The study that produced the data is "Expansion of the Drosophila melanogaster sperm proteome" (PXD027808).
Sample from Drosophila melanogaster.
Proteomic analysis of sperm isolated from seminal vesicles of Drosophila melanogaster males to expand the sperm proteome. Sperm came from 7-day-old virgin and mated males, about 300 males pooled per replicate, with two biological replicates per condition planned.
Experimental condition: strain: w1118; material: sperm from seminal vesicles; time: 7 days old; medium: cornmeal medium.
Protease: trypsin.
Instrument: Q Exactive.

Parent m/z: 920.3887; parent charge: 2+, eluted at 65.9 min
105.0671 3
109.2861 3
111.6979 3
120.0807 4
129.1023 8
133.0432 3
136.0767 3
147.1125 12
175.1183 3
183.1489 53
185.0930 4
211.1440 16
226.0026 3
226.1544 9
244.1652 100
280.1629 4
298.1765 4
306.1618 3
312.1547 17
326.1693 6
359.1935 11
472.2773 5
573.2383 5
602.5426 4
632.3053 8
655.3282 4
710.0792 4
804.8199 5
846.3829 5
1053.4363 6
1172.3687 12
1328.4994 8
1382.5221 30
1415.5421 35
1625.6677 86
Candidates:
  VDPISC(cam)DNC(cam)FC(cam)LDPK [confident, 99%]
Mods: carbamidomethylation on C6, carbamidomethylation on C9 and carbamidomethylation on C11 | Elemental formula: C76H118N20O27S3 | Theoretical neutral mass: 1838.7637 Da | Explained intensity: 82% | Bond coverage: 10 of 14 | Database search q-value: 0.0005 | Species: Drosophila melanogaster
Peak identities: y2 at 244.17, y13 at 1625.67, int. PI-CO at 183.15, y11 at 1415.54, b3 at 312.15, int. PI at 211.14, y1 at 147.11, y3 at 359.19, y2-H2O at 226.15, y5 at 632.31, y10 at 1328.50, y1-H2O at 129.10, int. DPI at 326.17, y8 at 1053.44, y13-NH3++ at 804.82, y4 at 472.28, int. PIS-H2O at 280.16, int. PIS at 298.18, immonium F at 120.08, immonium C(cam) at 133.04